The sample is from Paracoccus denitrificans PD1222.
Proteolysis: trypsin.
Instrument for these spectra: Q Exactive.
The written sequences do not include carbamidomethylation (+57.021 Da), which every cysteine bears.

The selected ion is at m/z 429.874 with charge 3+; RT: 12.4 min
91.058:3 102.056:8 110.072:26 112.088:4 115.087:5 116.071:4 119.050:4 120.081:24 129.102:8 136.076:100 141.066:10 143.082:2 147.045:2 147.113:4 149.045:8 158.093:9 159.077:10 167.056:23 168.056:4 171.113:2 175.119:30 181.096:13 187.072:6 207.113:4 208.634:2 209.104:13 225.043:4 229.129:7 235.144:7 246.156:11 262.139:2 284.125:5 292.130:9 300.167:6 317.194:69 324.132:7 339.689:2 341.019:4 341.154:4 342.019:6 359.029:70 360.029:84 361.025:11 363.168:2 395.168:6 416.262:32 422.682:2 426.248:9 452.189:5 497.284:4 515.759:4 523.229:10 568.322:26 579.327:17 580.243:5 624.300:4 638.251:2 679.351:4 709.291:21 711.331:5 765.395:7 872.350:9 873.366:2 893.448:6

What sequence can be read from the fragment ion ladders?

The precursor appears at m/z 429.874 with charge 3+; its neutral mass is 1286.600 Da.

y series from the C-terminal end, starting value H2O + H+ (19.018):
y1 175.119: +156.101 = R
y2 246.156: +71.037 = A
y3 317.194: +71.038 = A
y4 416.262: +99.068 = V
y5 579.327: +163.065 = Y
y(n) 765.395: +186.068 = perhaps W, or A + D, or E + G (order unknown)
y(n) 893.448: +128.053 = Q
Difference between MH+ and the last y ion: 394.16 = an unassigned stretch

b series, read from the N-terminus, beginning at a proton (1.007):
b(n) 187.072: +186.065 = perhaps W, or A + D, or E + G (order unknown)
b(n) 395.168: +208.096 = perhaps A + H (order unknown)
b(n) 523.229: +128.061 = Q
b(n) 580.243: +57.014 = G
b(n) 709.291: +129.048 = E
b(n) 872.350: +163.059 = Y

From these steps alone: {186.065}{208.096}QGEYVAAR.

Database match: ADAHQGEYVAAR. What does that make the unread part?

186.065 Da is AD, whose residues add up to 186.064.
208.096 Da is AH, whose residues add up to 208.096.
Whole peptide: calculated 1286.600 Da, measured 1286.600.

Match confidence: near certain, 99%
Interpreted peaks:
  102.056 imm. E
  110.072 imm. H
  112.088 imm. R-NH3
  115.087 int. AA-CO
  136.076 imm. Y
  143.082 int. AA
  158.093 y1-NH3
  159.077 a2
  171.113 int. VA
  175.119 y1
  187.072 b2
  208.634 y4²⁺
  209.104 int. AH
  229.129 y2-NH3
  246.156 y2
  300.167 y3-NH3
  317.194 y3
  324.132 int. DAH
  395.168 b4
  416.262 y4
  452.189 int. DAHQ
  515.759 y9²⁺
  523.229 b5
  579.327 y5
  580.243 b6
  709.291 b7
  765.395 y7
  872.350 b8
  893.448 y8